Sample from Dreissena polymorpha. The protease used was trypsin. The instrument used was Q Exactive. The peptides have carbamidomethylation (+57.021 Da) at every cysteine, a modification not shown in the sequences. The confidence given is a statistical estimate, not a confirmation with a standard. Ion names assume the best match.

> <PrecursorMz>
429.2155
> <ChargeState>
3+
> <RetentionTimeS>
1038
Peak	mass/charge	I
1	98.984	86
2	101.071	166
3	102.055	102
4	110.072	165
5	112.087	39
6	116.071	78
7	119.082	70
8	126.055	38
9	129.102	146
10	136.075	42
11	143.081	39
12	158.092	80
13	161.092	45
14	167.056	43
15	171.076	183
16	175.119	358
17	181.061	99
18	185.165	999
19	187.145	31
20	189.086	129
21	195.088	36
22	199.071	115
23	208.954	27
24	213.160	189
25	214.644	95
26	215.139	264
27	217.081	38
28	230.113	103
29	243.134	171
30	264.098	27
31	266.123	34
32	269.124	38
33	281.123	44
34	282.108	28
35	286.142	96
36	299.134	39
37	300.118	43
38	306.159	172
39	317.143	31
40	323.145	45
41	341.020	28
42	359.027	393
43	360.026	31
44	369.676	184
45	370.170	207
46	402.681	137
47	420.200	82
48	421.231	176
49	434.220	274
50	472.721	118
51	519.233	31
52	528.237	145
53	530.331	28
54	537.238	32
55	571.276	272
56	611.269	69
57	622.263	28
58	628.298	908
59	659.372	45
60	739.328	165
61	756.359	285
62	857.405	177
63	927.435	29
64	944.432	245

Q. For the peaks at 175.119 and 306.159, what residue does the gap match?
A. The observed gap, 131.040, agrees with the residue mass of methionine (M), 131.040.

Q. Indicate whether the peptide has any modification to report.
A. None.

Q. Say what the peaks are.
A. 101.07 is Q immonium, 102.06 is E immonium, 110.07 is H immonium, 112.09 is R-NH3 immonium, 158.09 is y(1)-NH3, 161.09 is int(ST-CO), 171.08 is int(ST-H2O), 175.12 is y(1), 185.17 is a(2), 189.09 is int(ST), 195.09 is int(GH), 199.07 is int(ES-H2O), 213.16 is b(2), 215.14 is int(LE-CO), 217.08 is int(ES), 230.11 is int(TQ), 243.13 is int(LE), 266.12 is int(HQ), 286.14 is y(4)++, 299.13 is int(STQ-H2O), 306.16 is y(2), 317.14 is int(STQ), 323.15 is int(QGH), 370.17 is y(6)-NH3++, 420.20 is y(7)-H2O++, 434.22 is y(3), 472.72 is y(8)++, 528.24 is y(9)-H2O++, 537.24 is y(9)++, 571.28 is y(4), 611.27 is y(5)-NH3, 628.30 is y(5), 739.33 is y(6)-NH3, 756.36 is y(6), 857.41 is y(7), 944.43 is y(8)

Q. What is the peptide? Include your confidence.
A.
1. VLESTQGHQMR	99%

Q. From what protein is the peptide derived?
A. Coactosin-like protein (DPMN_149713, A0A9D4J1C8), residues 145 to 155.

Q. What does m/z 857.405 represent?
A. The m/z 857.405 peak is y(7), meaning the last 7 residues (TQGHQMR), charge 1+.

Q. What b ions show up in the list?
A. b2.

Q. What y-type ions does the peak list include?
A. y1, y2, y3, y4, y5, y6, y7, y8 and y9.